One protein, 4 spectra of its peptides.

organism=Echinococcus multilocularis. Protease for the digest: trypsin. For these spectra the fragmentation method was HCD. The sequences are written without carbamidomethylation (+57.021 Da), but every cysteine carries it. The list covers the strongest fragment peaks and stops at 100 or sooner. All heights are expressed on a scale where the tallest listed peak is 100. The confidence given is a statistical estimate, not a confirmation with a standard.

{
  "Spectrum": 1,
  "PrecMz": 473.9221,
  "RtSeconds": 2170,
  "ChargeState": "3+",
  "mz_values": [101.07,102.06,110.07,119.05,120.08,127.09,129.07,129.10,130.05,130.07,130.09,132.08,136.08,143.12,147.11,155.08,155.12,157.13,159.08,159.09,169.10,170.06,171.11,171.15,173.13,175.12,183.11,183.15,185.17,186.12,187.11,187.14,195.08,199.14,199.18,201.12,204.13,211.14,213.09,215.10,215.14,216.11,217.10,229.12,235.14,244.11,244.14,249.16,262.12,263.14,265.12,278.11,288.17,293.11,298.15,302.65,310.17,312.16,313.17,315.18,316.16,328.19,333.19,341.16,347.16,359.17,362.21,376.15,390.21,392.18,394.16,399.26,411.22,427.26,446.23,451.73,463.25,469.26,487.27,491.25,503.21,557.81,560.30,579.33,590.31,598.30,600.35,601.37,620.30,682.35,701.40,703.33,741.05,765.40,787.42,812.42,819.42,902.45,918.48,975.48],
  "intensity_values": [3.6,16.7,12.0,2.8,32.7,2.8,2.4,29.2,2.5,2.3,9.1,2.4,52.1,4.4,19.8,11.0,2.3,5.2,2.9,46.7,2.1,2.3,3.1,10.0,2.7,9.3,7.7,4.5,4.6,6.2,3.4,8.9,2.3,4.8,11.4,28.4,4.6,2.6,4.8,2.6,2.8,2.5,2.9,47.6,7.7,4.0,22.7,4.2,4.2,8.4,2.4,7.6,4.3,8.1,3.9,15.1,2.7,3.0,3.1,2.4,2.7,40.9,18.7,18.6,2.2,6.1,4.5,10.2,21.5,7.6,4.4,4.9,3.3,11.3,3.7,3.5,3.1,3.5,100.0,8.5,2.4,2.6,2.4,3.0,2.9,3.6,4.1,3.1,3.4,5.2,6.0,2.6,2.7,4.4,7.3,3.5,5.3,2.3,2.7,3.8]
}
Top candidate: VEVVYETLPGWK [99%]
Ions assigned: 487.27: y4, 136.08: imm Y, 229.12: b2, 159.09: imm W, 328.19: b3, 129.10: y1-H2O, 201.12: a2, 244.14: y4²⁺, 390.21: y3, 147.11: y1, 333.19: y2, 341.16: PGW internal, 102.06: imm E, 427.26: b4, 155.08: PG internal, 376.15: YET-H2O internal, 171.15: VV-CO internal, 130.09: y1-NH3, 187.14: TL-CO internal, 491.25: EVVY internal, 263.14: VY internal, 293.11: YE internal, 235.14: VY-CO internal, 392.18: VYE internal, 701.40: y6, 399.26: a4, 199.14: VV internal, 183.15: LP-CO internal, 362.21: VVY internal, 394.16: YET internal, 600.35: y5, 244.11: GW internal, 812.42: y7-H2O, 469.26: y4-H2O, 127.09: PG-CO internal, 215.14: TL internal, 316.16: y2-NH3, 310.17: b3-H2O, 211.14: LP internal, 216.11: GW-CO internal, 265.12: YE-CO internal, 315.18: y2-H2O

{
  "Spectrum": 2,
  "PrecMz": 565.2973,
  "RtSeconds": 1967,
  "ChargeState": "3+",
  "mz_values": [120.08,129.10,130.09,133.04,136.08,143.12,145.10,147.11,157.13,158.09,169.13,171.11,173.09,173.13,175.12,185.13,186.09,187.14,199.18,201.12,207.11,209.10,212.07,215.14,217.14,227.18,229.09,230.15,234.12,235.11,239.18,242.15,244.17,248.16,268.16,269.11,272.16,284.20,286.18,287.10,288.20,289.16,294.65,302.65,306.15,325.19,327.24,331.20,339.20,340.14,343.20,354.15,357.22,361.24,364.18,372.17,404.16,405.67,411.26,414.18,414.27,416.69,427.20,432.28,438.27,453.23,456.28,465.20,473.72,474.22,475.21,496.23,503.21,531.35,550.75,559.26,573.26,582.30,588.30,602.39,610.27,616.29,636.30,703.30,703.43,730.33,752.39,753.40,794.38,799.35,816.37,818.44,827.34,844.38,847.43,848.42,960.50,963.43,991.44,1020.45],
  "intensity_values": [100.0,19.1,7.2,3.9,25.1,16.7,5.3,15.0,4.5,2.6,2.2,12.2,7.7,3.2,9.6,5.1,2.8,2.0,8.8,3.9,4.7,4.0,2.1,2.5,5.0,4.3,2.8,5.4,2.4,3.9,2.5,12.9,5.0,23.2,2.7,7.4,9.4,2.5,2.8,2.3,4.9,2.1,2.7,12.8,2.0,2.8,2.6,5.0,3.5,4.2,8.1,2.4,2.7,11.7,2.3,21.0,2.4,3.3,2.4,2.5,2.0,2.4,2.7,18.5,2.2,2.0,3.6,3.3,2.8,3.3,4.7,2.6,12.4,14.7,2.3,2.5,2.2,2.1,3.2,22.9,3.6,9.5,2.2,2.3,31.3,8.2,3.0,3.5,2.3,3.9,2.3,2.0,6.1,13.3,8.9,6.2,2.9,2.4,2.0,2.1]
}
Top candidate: YAHMINNFTAVALTK [99%]
Ions assigned: 120.08: imm F, 703.43: y7, 136.08: imm Y, 248.16: y2, 602.39: y6, 372.17: b3, 129.10: y1-H2O, 432.28: y4, 143.12: AV-CO internal, 147.11: y1, 531.35: y5, 844.38: b7, 242.15: AVA internal, 503.21: b4, 171.11: AV internal, 361.24: y3, 616.29: b5, 272.16: TAV internal, 730.33: b6, 343.20: TAVA internal, 173.09: TA internal, 269.11: HM internal, 130.09: y1-NH3, 827.34: b7-NH3, 230.15: y2-H2O, 145.10: TA-CO internal, 185.13: AL internal, 475.21: a4, 207.11: a2, 157.13: AL-CO internal, 340.14: AHM internal, 209.10: AH internal, 235.11: b2, 588.30: a5, 229.09: NN internal, 286.18: ALT internal, 268.16: ALT-H2O internal, 496.23: HMIN internal, 414.18: b7-NH3²⁺, 215.14: LT internal, 284.20: VAL internal, 354.15: b3-H2O, 573.26: b10-H2O²⁺, 187.14: LT-CO internal, 453.23: AHMI internal, 991.44: b8, 414.27: y4-H2O

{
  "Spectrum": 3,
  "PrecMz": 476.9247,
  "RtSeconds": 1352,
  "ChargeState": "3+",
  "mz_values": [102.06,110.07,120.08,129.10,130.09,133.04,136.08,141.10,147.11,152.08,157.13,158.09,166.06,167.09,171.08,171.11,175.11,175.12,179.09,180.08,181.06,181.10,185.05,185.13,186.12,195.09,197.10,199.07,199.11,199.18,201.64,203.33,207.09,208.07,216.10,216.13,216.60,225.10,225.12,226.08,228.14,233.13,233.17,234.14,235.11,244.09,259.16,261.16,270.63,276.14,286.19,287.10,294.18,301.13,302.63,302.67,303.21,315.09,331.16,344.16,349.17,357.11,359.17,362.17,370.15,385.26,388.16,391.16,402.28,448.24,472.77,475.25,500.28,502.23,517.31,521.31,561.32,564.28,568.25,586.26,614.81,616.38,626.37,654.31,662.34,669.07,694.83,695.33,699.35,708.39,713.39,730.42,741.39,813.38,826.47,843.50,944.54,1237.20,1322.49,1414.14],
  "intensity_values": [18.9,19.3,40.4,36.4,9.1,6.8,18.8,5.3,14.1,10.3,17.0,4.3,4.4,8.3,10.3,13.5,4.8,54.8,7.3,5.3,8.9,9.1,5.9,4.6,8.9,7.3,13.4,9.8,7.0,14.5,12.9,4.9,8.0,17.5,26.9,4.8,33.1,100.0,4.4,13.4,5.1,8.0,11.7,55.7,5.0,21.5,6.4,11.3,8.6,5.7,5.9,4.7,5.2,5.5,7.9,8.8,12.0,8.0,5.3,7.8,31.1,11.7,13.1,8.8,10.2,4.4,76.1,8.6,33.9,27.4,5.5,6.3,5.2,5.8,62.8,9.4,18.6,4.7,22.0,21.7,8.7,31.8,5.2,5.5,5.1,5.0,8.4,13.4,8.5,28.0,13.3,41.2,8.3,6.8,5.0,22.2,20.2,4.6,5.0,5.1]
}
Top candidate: SHYPTLNVDVKR [99%]
Ions assigned: 225.10: b2, 388.16: b3, 517.31: y4, 175.12: y1, 730.42: y6, 402.28: y3, 616.38: y5, 843.50: y7, 568.25: b5-H2O, 586.26: b5, 944.54: y8, 110.07: imm H, 136.08: imm Y, 171.11: PT-CO internal, 197.10: a2, 713.39: y6-NH3, 201.64: y3²⁺, 303.21: y2, 370.15: b3-H2O, 521.31: y9²⁺, 181.10: PT-H2O internal, 362.17: YPT internal, 699.35: b6, 207.09: b2-H2O, 344.16: YPT-H2O internal, 199.11: PT internal, 813.38: b7, 259.16: y4²⁺, 475.25: YPTL internal, 286.19: y2-NH3, 472.77: y8²⁺, 301.13: HY internal, 500.28: y4-NH3, 228.14: LN internal, 826.47: y7-NH3, 385.26: y3-NH3, 158.09: y1-NH3

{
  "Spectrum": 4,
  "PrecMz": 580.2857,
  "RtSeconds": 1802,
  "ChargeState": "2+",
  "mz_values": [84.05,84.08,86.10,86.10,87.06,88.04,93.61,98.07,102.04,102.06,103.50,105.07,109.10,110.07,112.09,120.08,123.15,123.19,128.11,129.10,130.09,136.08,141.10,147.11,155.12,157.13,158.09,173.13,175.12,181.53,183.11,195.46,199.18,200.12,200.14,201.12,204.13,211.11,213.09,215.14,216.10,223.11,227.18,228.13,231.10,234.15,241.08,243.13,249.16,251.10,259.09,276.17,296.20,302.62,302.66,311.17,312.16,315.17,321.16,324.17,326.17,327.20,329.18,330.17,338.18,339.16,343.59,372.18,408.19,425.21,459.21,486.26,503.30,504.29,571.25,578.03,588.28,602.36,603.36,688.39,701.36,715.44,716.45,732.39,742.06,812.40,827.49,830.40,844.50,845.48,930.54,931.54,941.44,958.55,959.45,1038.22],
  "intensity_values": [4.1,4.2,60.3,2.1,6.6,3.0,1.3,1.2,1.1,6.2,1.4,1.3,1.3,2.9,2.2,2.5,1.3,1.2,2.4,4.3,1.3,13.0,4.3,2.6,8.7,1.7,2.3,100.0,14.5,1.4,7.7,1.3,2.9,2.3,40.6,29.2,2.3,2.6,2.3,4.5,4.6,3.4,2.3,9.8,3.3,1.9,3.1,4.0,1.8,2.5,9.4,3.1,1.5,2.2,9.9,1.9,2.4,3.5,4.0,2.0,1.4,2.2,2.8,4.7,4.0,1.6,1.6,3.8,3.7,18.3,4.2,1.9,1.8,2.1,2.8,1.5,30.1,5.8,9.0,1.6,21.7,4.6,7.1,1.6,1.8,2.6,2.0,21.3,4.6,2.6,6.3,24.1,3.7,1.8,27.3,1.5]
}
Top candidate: SLEELYSYR [99%]
Ions assigned: 173.13: a2, 86.10: imm L/I, 588.28: y4, 201.12: b2, 959.45: y7, 701.36: y5, 830.40: y6, 425.21: y3, 175.12: y1, 136.08: imm Y, 259.09: EE internal, 183.11: b2-H2O, 102.06: imm E, 330.17: b3, 215.14: LE-CO internal, 459.21: b4, 84.05: imm E-H2O, 321.16: y2-NH3, 243.13: LE internal, 338.18: y2, 372.18: LEE internal, 408.19: y3-NH3, 941.44: y7-H2O, 223.11: YS-CO internal, 231.10: EE-CO internal, 241.08: EE-H2O internal, 571.25: y4-NH3, 812.40: y6-H2O, 251.10: YS internal, 312.16: b3-H2O, 158.09: y1-NH3, 112.09: imm R-NH3

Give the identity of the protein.
Adenylosuccinate synthetase (EmuJ_001056900, A0A068YL28).

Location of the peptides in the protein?
SHYPTLNVDVKR (164-175), SLEELYSYR (176-184), YAHMINNFTAVALTK (308-322), VEVVYETLPGWK (360-371).

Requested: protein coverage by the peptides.
48 of the 443 residues, or 11%.